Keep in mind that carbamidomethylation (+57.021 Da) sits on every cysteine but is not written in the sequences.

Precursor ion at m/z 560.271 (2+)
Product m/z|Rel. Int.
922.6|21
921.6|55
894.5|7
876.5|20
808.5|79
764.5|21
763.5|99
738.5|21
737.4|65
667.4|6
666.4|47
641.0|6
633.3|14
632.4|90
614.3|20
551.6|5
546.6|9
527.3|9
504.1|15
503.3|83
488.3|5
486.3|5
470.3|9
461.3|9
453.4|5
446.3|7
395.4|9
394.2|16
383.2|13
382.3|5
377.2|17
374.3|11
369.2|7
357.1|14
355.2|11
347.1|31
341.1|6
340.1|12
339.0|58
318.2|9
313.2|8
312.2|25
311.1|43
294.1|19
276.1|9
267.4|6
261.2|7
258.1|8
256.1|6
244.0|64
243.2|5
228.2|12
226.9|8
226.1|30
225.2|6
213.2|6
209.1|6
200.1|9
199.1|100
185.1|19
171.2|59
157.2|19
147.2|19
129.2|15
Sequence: ENIMEGVAEK - 99%
PTMs: none
Molecular formula: C46H78N12O18S
Bond coverage: 8 of 9
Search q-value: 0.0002
Source protein: Energy-dependent translational throttle protein EttA (ettA, A0A1S1P0Y7)
Protein's organism: Methylorubrum extorquens
Neutral mass: 1118.527 Da
Matched peaks: 129.2 is y1-H2O, 147.2 is y1, 226.1 is b2-H2O, 243.2 is y5-H2O++, 244.0 is b2, 258.1 is y2-H2O, 276.1 is y2, 347.1 is y3, 382.3 is y7++, 446.3 is y4, 470.3 is b4-H2O, 486.3 is y5-NH3, 488.3 is b4, 503.3 is y5, 504.1 is y5 M+1, 614.3 is y6-H2O, 632.4 is y6, 633.3 is y6 M+1, 763.5 is y7, 764.5 is y7 M+1, 876.5 is y8

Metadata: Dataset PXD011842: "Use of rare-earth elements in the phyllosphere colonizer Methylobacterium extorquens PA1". Species sampled: Methylorubrum extorquens PA1. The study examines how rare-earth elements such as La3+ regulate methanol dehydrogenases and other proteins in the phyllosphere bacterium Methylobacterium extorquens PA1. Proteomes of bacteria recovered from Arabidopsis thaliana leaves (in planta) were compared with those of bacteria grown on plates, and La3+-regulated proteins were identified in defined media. The peptides result from digestion with trypsin. Mass spectrometer: Orbitrap Fusion. Fragmentation method: HCD. The fragment scans are low resolution (about ±0.5 m/z).